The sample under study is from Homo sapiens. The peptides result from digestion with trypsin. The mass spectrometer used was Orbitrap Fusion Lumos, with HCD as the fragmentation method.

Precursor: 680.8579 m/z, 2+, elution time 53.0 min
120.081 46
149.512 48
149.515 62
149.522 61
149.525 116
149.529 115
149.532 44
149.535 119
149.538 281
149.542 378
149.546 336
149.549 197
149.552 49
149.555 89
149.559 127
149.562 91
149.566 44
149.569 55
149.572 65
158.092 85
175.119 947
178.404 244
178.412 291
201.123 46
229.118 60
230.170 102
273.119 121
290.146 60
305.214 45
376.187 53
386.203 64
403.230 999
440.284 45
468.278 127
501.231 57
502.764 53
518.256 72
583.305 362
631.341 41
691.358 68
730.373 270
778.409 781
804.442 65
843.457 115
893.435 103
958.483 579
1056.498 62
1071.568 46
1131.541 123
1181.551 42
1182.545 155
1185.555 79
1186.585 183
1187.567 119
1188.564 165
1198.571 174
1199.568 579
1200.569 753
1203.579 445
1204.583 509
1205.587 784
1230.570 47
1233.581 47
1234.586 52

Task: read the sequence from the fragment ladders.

Precursor: m/z 680.8579; charge: 2+; neutral mass: 1359.701 Da.

y ladder as read from the C-terminus, with water plus a proton (19.018) as the base:
y1 175.119: +156.101 = R
y2 290.146: +115.027 = D
y3 403.230: +113.084 = L/I
y4 518.256: +115.026 = D
y5 631.341: +113.085 = L/I
y6 778.409: +147.068 = F
y7 893.435: +115.026 = D
What is left from the last y ion to MH+: 467.27 = Y with the terminal +304.21

Reading from the N-terminal end, the b series starts at a proton (1.007):
b1 468.278: +467.271 = Y with the terminal +304.21
b2 583.305: +115.027 = D
b3 730.373: +147.068 = F
b4 843.457: +113.084 = L/I
b5 958.483: +115.026 = D
b6 1071.568: +113.085 = L/I
b7 1186.585: +115.017 = D
Interval from the last b ion to the full peptide (MH+ less H2O): 156.11 = R

The assignment is (+304.21)-YDFIDLDR, and calculation gives its mass as 1359.700 Da. The ladders do not distinguish L from I.

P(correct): 99%
Assigned peaks: imm. F at 120.081, y1-NH3 at 158.092, y1 at 175.119, int. ID-CO at 201.123, int. ID at 229.118, y2-NH3 at 273.119, y2 at 290.146, intact tag at 305.214, int. DFI at 376.187, y3-NH3 at 386.203, y3 at 403.230, a1 at 440.284, b1 at 468.278, y4-NH3 at 501.231, y4 at 518.256, b2 at 583.305, y5 at 631.341, b3 at 730.373, y6 at 778.409, b4 at 843.457, y7 at 893.435, b5 at 958.483, b6 at 1071.568, b7 at 1186.585